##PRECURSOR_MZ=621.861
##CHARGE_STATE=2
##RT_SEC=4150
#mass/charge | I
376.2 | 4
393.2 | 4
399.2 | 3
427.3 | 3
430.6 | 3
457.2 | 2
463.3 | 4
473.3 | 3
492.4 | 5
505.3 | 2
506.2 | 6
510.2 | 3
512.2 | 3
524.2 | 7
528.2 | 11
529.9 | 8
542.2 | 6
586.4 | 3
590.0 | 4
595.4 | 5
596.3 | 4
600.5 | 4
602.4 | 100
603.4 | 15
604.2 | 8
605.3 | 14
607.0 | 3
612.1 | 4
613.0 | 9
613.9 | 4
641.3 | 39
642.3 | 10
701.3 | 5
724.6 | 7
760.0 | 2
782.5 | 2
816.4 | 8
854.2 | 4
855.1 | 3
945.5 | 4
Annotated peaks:
| m/z | ion |
|---|---|
| 376.2 | y1 |
| 505.3 | y2 |
| 602.4 | y3 |
| 701.3 | y4 |
| 816.4 | y5 |
| 945.5 | y6 |
| 427.3 | b4 |
| 542.2 | b5 |
| 641.3 | b6 |
| 524.2 | b5-H2O |
| 399.2 | a4 |
| 613.0 | parent-H2O^2 |
| 603.4 | y3+i |
| 642.3 | b6+i |
Candidate: IALEDVPEK[+229.1629]
Conf.: 99%
Modified residues: a TMT 6/10/11-plex tag on K9
Formula: C53[13C]4H96N11[15N]O18
Theoretical neutral mass: 1241.7070 Da
Matched intensity: 64%
Bond coverage: 6 of 8
Protein match: mRNA cap guanine-N(7) methyltransferase (RNMT, O43148)
Location: 129-137
Measured neutral mass: 1241.707 Da

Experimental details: Source organism: Homo sapiens. The sample: strain: SH-SY5Y; material: cell lysate; extract: streptavidin enrichment of probe-labelled proteins. Digestion: trypsin. Tandem mass spectra were obtained on Orbitrap Fusion Lumos by means of CID fragmentation. Fragment m/z values are accurate only to about 0.5.